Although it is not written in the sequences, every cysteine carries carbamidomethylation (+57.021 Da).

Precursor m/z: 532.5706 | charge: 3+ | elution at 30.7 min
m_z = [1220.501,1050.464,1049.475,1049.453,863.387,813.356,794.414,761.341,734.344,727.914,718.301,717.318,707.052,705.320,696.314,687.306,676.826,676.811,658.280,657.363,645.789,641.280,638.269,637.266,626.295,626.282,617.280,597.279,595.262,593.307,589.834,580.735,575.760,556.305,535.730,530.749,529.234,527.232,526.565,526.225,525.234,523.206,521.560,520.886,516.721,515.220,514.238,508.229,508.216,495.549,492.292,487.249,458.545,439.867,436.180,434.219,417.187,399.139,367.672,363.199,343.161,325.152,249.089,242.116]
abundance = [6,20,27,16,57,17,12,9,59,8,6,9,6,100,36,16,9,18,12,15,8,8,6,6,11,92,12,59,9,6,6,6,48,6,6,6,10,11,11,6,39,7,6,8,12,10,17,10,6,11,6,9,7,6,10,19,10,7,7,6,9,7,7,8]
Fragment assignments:
434.219,y3 +QMR
597.279,y4 +Y
734.344,y5 +H
367.672,y5++
863.387,y6 +E
1049.453,y7 +W
525.234,y7++
575.760,y8++ +T
626.282,y9++ +T
676.811,y10++ +T
705.320,y11++ +G
417.187,y3-NH3
717.318,y5-NH3
516.721,y7-NH3++
617.280,y9-H2O++
696.314,y11-H2O++
529.234,b6-H2O
637.266,b11-NH3++
526.565,precursor-H2O+++
1050.464,y7 isotope
Top hit: GEGTTTWEHYQMR 99%
Mods: none | Chemical formula: C68H98N20O23S | Calculated mass: 1594.6834 Da | Precursor error: +4.1 ppm | Explained intensity: 62% | Bond coverage: 9 of 12 | Measured neutral mass: 1594.690 Da | Residues the ladder does not order: G1-E2, Q11-R13

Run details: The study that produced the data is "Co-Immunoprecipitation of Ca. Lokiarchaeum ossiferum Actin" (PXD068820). The sample was obtained from Candidatus Lokiarchaeum ossiferum. Proteolysis was carried out with trypsin. MS instrument: timsTOF HT.